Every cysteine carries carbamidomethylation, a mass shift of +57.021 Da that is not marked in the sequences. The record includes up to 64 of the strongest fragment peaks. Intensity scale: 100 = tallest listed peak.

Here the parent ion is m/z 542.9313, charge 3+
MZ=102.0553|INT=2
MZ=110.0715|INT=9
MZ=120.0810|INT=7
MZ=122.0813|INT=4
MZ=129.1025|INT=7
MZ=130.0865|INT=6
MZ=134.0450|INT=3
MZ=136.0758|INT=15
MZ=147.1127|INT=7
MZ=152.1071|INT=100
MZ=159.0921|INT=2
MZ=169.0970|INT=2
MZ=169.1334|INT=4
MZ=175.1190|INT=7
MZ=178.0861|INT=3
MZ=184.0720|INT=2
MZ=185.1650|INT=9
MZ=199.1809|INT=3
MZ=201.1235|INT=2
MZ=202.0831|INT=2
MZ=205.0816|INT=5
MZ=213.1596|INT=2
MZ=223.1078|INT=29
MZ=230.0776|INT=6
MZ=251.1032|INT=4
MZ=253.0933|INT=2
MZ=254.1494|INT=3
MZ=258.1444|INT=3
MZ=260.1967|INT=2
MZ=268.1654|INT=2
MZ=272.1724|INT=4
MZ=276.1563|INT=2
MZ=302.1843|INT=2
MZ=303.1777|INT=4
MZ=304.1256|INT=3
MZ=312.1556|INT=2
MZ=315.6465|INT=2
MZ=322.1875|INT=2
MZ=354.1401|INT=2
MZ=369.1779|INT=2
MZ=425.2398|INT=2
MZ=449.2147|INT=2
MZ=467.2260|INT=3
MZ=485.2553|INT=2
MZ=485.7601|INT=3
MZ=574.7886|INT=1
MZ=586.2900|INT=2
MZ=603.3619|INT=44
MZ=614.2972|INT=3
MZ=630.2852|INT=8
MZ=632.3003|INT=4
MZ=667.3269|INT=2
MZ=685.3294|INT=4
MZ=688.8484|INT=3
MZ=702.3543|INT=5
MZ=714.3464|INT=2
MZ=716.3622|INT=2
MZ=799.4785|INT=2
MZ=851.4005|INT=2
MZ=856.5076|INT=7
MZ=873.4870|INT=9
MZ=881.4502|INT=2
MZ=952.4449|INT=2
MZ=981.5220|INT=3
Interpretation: SYLDK[+68.0262]THQFYEK
ID confidence: 0.99
PTMs: crotonylation on K5; Error: -0.3 ppm; Explained intensity: 28%; Cleavages seen: 9 of 11; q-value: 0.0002; Protein: Protein DedA (dedA, P0ABP7); Order not fixed by the main ion series: S1-Y2, F9-Y10
Peak identities:
y1	147.11
y2	276.16
y4	586.29
y5	714.35
y6	851.40
y7	952.44
y8²⁺	574.79
y9²⁺	632.30
y10²⁺	688.85
b2	251.10
y1-H2O	129.10
y1-NH3	130.09
y2-H2O	258.14
b10-H2O²⁺	667.33
a2	223.11
int. LDK[+68.0262]	425.24
immonium E	102.06
immonium H	110.07
immonium F	120.08
immonium Y	136.08

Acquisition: Sample origin: Escherichia coli. Sample conditions: material: whole-cell protein; genotype: wild type; extract: crotonyl-lysine peptide enrichment. Proteins were cut into peptides with trypsin. The measurements used Q Exactive as the mass spectrometer and HCD for fragmentation.